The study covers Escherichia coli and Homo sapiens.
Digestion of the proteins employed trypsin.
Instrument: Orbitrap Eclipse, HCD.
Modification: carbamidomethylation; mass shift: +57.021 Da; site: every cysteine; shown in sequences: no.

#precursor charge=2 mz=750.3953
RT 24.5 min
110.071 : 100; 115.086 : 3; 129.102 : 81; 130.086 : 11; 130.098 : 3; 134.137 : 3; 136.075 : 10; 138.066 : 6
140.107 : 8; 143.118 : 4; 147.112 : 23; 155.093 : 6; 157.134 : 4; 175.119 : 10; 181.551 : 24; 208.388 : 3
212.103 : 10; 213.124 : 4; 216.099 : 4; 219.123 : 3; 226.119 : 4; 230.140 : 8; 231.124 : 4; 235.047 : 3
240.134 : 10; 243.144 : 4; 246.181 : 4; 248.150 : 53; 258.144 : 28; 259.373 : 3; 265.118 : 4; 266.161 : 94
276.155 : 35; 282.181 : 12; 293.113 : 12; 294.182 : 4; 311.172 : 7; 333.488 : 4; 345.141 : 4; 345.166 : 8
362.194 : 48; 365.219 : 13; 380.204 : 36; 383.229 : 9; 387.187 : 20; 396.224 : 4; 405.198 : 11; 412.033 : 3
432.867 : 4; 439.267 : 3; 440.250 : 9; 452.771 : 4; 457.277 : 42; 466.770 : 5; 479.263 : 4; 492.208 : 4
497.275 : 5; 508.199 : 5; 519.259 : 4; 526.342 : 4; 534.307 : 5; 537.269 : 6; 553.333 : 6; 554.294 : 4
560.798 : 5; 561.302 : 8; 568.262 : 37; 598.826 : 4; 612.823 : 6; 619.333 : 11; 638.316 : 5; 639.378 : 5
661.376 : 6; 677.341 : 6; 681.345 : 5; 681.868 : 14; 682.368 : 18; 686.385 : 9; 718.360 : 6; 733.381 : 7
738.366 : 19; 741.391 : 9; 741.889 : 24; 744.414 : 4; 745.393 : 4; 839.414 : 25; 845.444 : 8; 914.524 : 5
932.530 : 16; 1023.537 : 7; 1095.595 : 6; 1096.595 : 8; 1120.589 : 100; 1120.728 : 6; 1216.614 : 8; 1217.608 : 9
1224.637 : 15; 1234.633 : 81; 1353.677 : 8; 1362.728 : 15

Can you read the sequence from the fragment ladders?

Precursor m/z = 750.3953, charge = 2+, neutral mass = 1498.776 Da.

The y series is read from the C-terminus and starts from water plus a proton (19.018):
y1 147.112: +128.094 = K
y2 276.155: +129.043 = E
y3 405.198: +129.043 = E
y4 568.262: +163.064 = Y
y5 681.345: +113.083 = L/I
y6 738.366: +57.021 = G
y7 839.414: +101.048 = T
y? 1023.537: +184.123 = perhaps A + L/I (order unknown)
y? 1120.589: +97.052 = P
y? 1234.633: +114.044 = N
y? 1362.728: +128.095 = K
Difference between MH+ and the last y ion: 137.06 = H

Series: b; read from: N-terminus; start: a proton (1.007):
b2 266.161: +265.154 = perhaps H + K (order unknown)
b3 380.204: +114.043 = N
b? 661.376: +281.172 = residues left unassigned
b? 932.530: +271.154 = residues left unassigned
b? 1095.595: +163.065 = Y
b? 1224.637: +129.042 = E
b? 1353.677: +129.040 = E
Whole peptide (MH+, less water) minus the last b ion: 128.10 = K

Putting the steps together: HKNP<gap 184.123>TGLYEEK. This is not a full sequence. L stands for leucine or isoleucine, which have the same mass.

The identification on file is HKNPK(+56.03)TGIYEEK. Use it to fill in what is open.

The gap of 184.123 is K(+56.03), calculated 184.121.
The peptide's calculated mass is 1498.778 Da.

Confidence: 90%
Interpreted peaks: 147.112 y1 +K; 276.155 y2 +E; 405.198 y3 +E; 568.262 y4 +Y; 681.345 y5 +I; 738.366 y6 +G; 839.414 y7 +T; 1023.537 y8 +K(+56.03); 1120.589 y9 +P; 560.798 y9^2+; 1234.633 y10 +N; 1362.728 y11 +K; 681.868 y11^2+; 266.161 b2 +HK; 380.204 b3 +N; 661.376 b5 +PK(+56.03); 932.530 b8 +TGI; 466.770 b8^2+; 1095.595 b9 +Y; 1224.637 b10 +E; 612.823 b10^2+; 1353.677 b11 +E; 677.341 b11^2+; 129.102 y1-H2O; 130.086 y1-NH3; 258.144 y2-H2O; 387.187 y3-H2O; 1216.614 y10-H2O; 1217.608 y10-NH3; 248.150 b2-H2O; 362.194 b3-H2O; 744.414 b6-H2O; 745.393 b6-NH3; 914.524 b8-H2O; 741.391 precursor-H2O^2+; 741.889 precursor-NH3^2+; 212.103 internal NP; 243.144 internal KN; 265.118 internal YE-CO; 282.181 internal PK(+56.03); 293.113 internal YE; 365.219 internal PK(+56.03)T-H2O; 383.229 internal PK(+56.03)T; 396.224 internal NPK(+56.03); 440.250 internal PK(+56.03)TG; 497.275 internal NPK(+56.03)T; 553.333 internal PK(+56.03)TGI; 110.071 imm(H); 136.075 imm(Y); 682.368 y11^2+ isotope; 1096.595 b9 isotope